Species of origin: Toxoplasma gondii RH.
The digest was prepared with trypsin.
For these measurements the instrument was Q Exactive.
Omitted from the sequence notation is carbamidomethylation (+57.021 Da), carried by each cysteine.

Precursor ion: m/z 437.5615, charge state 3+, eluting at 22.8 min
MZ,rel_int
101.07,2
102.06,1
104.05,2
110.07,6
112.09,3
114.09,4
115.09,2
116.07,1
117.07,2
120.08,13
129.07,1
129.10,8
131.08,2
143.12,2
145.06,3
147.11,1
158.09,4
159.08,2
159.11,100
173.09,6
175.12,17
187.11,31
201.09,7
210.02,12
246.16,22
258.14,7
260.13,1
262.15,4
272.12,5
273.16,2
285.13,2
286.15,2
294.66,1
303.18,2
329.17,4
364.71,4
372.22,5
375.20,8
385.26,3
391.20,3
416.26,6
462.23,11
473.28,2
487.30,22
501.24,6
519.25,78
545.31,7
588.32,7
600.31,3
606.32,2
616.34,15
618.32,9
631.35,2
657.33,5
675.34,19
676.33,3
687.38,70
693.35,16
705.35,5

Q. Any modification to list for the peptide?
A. No, there is none to report.

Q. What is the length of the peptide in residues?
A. Number of residues: 13.

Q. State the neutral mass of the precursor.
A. It comes to 1309.663 Da, via (m/z − 1.00728) × 3.

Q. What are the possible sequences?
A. KSVGFSSVGSEAR
Chance of being right: 0.99

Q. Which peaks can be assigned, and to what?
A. 102.06: immonium E, 112.09: immonium R-NH3, 120.08: immonium F, 158.09: y(1)-NH3+, 175.12: y(1)+, 246.16: y(2)+, 260.13: y(5)++, 294.66: b(6)-H2O++, 372.22: b(4)+, 375.20: y(3)+, 391.20: internal-SVGF, 462.23: y(4)+, 501.24: y(5)-H2O+, 519.25: y(5)+, 588.32: b(6)-H2O+, 600.31: y(6)-H2O+, 606.32: b(6)+, 618.32: y(6)+, 675.34: b(7)-H2O+, 676.33: b(7)-NH3+, 693.35: b(7)+, 705.35: y(7)+

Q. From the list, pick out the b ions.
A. b4, b6 and b7.

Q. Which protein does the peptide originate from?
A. Acetyl-coA carboxylase (BN1205_071180, V4YZX5), residues 1746 to 1758.

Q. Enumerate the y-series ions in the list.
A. y1, y2, y3, y4, y5, y6 and y7.